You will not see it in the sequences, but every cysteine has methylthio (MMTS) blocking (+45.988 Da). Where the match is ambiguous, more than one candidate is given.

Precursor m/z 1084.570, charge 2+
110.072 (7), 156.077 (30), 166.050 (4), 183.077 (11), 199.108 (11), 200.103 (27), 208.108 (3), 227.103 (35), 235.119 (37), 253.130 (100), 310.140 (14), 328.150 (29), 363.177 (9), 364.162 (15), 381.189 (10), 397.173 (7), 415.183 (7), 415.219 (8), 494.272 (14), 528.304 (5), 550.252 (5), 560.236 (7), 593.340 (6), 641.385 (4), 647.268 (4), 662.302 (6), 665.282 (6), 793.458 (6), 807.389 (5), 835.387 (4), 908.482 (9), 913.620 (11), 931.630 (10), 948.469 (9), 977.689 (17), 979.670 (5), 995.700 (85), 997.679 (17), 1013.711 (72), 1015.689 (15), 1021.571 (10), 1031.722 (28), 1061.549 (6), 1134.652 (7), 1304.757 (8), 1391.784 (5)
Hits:
- AQPETSYSGLLIDSLVLQPH, probability 99%
Elemental formula: C97H154N24O32 | Calculated mass: 2167.1161 Da | Backbone bonds with an ion: 12 of 19 | Source protein: Laminin subunit beta-2 (Lamb2, Q61292) | Residues: 705-724 | Protein's organism: Mus musculus | Precursor neutral mass: 2167.125 Da | Peptide ends: one end was not made by the enzyme
Assignments:
immonium H	110.072
y1	156.077
b2-NH3	183.077
b2	200.103
y2-H2O	235.119
y2	253.130
int PET-H2O	310.140
int PET	328.150
y3-H2O	363.177
y3-NH3	364.162
y3	381.189
int PETS	415.183
int DSLV	415.219
y4	494.272
y5	593.340
int PETSYS	665.282
y7	793.458
y8	908.482
y9	1021.571
y10	1134.652
y12	1304.757
y13	1391.784

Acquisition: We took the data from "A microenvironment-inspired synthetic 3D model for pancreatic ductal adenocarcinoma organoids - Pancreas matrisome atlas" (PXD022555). The sample is from Mus musculus. Conditions of this sample: strain: C57BL/6; material: pancreas; health: normal; extract: extracellular matrix proteins. Proteins were proteolysed with trypsin. Spectra from Q Exactive HF-X.